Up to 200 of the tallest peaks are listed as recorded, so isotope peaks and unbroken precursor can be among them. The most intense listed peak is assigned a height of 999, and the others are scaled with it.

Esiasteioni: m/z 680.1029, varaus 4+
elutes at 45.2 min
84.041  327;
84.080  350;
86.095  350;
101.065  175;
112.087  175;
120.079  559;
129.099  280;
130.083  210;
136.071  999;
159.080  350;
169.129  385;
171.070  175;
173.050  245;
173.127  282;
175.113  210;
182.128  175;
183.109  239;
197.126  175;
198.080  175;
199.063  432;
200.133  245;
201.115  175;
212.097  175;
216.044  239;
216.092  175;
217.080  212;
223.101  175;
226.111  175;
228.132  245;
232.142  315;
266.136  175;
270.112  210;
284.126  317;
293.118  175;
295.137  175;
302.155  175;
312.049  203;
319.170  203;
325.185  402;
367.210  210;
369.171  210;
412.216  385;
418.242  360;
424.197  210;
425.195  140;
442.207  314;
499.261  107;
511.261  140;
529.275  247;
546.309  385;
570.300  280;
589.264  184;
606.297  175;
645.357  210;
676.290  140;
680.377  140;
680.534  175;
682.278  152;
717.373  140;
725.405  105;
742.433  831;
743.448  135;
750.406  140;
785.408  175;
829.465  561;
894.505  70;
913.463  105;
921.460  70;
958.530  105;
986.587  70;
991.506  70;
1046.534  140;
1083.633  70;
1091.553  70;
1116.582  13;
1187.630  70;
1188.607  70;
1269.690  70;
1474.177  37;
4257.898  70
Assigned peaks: 175.113: y(1) +R | 232.142: y(2) +G | 319.170: y(3) +S | 418.242: y(4) +V | 546.309: y(5) +Q | 645.357: y(6) +V | 742.433: y(7) +P | 829.465: y(8) +S | 958.530: y(9) +E | 1116.582: y(11) +AS | 1187.630: y(12) +A | 717.373: y(14)++ +FV | 173.050: b(2) +GD | 499.261: b(10)++ | 302.155: y(3)-NH3 | 201.115: y(4)-NH3++ | 529.275: y(5)-NH3 | 725.405: y(7)-NH3 | 1269.690: y(13)-NH3 | 284.126: internal PGE | 325.185: internal PVQ | 412.216: internal KPGE | 589.264: internal PGESAF | 84.080: imm K-NH3 | 86.095: imm L/I | 112.087: imm R-NH3 | 120.079: imm F | 743.448: y(7) M+1
Best hit: GDQSLTLKPGESAFVAASESPVQVSGR
P(correct): 0.99
Mods: none | Chemical formula: C116H189N33O42 | Calculated mass: 2716.3668 Da | Share of listed intensity explained: 42% | Bonds covered: 14 of 26 | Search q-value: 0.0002 | Order not shown by the fragments: G1-D2, Q3-G10, E11-A13, F14-V15, A17-S18

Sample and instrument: Phosphopeptide enrichment by HAMMOC (hydroxy acid-modified metal oxide chromatography) followed by LC-MS/MS; some runs analyse a precipitate fraction. For digestion, trypsin was used.